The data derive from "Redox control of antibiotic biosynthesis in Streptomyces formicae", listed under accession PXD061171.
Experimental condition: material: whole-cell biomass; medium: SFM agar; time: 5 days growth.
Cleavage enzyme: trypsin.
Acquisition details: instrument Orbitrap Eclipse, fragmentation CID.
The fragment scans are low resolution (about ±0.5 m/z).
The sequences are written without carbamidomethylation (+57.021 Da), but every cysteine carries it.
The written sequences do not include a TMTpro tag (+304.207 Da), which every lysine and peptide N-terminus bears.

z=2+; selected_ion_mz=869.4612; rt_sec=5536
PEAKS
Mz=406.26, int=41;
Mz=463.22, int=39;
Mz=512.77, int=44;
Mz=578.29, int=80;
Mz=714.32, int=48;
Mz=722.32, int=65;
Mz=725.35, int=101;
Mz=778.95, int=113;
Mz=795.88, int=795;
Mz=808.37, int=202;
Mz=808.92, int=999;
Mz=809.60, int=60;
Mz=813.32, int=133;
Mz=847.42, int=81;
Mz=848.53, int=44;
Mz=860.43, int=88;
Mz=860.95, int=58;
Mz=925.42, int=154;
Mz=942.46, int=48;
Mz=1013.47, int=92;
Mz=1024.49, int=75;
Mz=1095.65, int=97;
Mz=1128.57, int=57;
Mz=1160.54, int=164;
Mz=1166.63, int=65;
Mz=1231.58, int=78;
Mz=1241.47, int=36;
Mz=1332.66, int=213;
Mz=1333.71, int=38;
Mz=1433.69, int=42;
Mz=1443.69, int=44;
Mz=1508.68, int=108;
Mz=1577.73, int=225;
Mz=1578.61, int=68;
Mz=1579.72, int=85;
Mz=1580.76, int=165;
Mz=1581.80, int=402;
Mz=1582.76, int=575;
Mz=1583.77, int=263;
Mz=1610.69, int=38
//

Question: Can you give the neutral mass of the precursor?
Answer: 1736.908 Da, the result of (m/z minus 1.00728) times 2.

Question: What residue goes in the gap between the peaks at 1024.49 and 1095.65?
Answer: The spacing comes out at 71.16. That corresponds to alanine (A), residue mass 71.04.

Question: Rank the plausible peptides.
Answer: TTAFAEVAASFYR
Conf.: near certain, 99%

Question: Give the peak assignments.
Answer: 714.32 = y6; 813.32 = y7; 942.46 = y8; 1013.47 = y9; 1160.54 = y10; 1231.58 = y11; 1332.66 = y12; 406.26 = b1; 578.29 = b3; 725.35 = b4; 925.42 = b6; 1024.49 = b7; 1095.65 = b8; 1166.63 = b9; 860.43 = parent-H2O 2+; 1333.71 = y12 isotope

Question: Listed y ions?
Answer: y6, y7, y8, y9, y10, y11 and y12.

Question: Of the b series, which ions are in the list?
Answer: b1, b3, b4, b6, b7, b8 and b9.

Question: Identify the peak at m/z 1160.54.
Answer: The signal at m/z 1160.54 corresponds to y10, namely the last 10 residues (FAEVAASFYR), charge 1+.